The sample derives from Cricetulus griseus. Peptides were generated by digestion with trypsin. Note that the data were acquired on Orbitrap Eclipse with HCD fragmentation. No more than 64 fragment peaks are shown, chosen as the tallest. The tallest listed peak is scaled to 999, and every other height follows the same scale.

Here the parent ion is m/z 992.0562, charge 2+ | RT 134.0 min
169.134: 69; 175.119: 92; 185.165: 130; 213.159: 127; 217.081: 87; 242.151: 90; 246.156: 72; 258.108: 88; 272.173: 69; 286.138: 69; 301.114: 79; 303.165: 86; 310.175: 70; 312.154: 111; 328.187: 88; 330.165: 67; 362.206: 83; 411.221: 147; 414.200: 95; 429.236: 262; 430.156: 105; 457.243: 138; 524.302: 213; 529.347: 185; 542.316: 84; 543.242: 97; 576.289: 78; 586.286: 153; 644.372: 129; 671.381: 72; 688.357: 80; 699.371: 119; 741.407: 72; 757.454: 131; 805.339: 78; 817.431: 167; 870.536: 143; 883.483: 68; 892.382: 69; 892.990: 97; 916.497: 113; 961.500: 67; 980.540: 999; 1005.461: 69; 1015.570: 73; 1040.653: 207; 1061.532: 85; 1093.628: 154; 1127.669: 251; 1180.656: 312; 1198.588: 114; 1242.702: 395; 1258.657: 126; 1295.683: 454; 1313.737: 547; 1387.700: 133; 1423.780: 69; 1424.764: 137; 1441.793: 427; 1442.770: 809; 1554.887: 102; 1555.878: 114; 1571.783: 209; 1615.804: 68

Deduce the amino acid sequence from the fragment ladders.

With m/z 992.0562 and charge 2+, the precursor has a neutral mass of 1982.098 Da.

The y ions, taken from the C-terminus, build up from water plus a proton (19.018):
y1 175.119: +156.101 = R
y2 246.156: +71.037 = A
y(n) 529.347: +283.191 = a gap that this step does not resolve
y(n) 644.372: +115.025 = D
y(n) 757.454: +113.082 = L/I
y(n) 870.536: +113.082 = L/I
y(n) 1040.653: +170.117 = a gap that fits A + V, or G + L/I (order open)
y(n) 1127.669: +87.016 = S
y(n) 1242.702: +115.033 = D
y(n) 1313.737: +71.035 = A
y(n) 1441.793: +128.056 = Q
y(n) 1554.887: +113.094 = L/I
MH+ - last y ion: 428.22 = a gap that this step does not resolve

b-ion series, N-terminus onward, starting at 1.007 (a proton):
b2 213.159: +212.152 = a gap that fits L/I + V (order open)
b3 328.187: +115.028 = D
b4 429.236: +101.049 = T
b5 542.316: +113.080 = L/I
b7 741.407: +199.091 = a gap that fits A + Q (order open)

Together the steps give (212.152 Da)DTLQADS(170.117 Da)LLD(283.191 Da)AR, with each open stretch written as its mass. L stands for leucine or isoleucine, which have the same mass.

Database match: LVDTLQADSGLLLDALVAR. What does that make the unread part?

212.152 Da is LV, whose residues add up to 212.152.
170.117 Da is GL, whose residues add up to 170.106.
283.191 Da is ALV, whose residues add up to 283.190.
The peptide's calculated mass is 1982.105 Da.

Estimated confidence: high
Ion assignments:
ion	m/z
y1	175.119
a2	185.165
b2	213.159
y2	246.156
b3-18	310.175
int. DTL-18	312.154
b3	328.187
int. DTL	330.165
b4-18	411.221
b4	429.236
b5-18	524.302
y5	529.347
b5	542.316
y6	644.372
b7	741.407
y7	757.454
y8	870.536
y10	1040.653
y11	1127.669
y12	1242.702
y13	1313.737
y14-18	1423.780
y14-17	1424.764
y14	1441.793
y15	1554.887
y15 isotope	1555.878
Likely co-fragmented peptide: IGDQEFDSLPALLEFYK (2+, m/z 993.00): b3 286.138, b4 414.200, y3 457.243, b5 543.242, y4 586.286, y5 699.371, b7 805.339, y8 980.540, y9 1093.628, y10 1180.656, y11 1295.683